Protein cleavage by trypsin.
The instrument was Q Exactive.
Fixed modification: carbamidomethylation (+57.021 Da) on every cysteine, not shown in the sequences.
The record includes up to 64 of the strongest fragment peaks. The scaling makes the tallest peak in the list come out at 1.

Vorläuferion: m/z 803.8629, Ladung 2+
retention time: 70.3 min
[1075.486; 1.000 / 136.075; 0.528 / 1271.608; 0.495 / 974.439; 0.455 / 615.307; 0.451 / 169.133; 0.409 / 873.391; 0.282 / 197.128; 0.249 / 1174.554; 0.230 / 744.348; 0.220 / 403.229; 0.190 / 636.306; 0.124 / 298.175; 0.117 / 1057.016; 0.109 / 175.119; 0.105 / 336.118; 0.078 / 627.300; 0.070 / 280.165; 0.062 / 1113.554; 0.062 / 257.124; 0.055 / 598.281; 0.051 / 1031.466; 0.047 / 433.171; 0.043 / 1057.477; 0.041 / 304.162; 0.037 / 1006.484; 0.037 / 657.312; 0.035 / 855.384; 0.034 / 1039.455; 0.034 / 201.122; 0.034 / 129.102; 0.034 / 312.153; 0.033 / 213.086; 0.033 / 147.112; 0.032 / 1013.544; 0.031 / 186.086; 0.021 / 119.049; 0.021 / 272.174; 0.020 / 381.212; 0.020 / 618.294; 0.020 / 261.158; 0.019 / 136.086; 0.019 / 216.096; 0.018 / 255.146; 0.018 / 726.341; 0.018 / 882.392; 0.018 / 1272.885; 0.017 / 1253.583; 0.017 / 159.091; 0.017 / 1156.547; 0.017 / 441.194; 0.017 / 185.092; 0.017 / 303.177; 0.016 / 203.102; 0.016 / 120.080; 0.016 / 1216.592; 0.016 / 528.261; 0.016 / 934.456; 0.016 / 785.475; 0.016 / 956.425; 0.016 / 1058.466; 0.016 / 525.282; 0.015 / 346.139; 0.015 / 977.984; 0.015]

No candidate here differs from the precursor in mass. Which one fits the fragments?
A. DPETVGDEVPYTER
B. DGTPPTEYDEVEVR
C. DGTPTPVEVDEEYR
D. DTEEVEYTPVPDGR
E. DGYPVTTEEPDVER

The answer is E.

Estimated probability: 99%
Ions assigned: 136.075 (imm Y), 169.133 (internal PV-CO), 175.119 (y1), 185.092 (internal PD-CO), 197.128 (internal PV), 201.122 (internal VT), 203.102 (internal TT), 213.086 (internal PD), 280.165 (internal PVT-H2O), 298.175 (internal PVT), 304.162 (y2), 312.153 (internal PDV), 336.118 (b3), 403.229 (y3), 433.171 (b4), 441.194 (internal EPDV), 528.261 (internal PVTTE), 598.281 (y5-NH3), 615.307 (y5), 627.300 (y11-H2O++), 636.306 (y11++), 726.341 (y6-H2O), 744.348 (y6), 855.384 (y7-H2O), 873.391 (y7), 956.425 (y8-H2O), 974.439 (y8), 1057.477 (y9-H2O), 1058.466 (y9-NH3), 1075.486 (y9), 1156.547 (y10-H2O), 1174.554 (y10), 1271.608 (y11)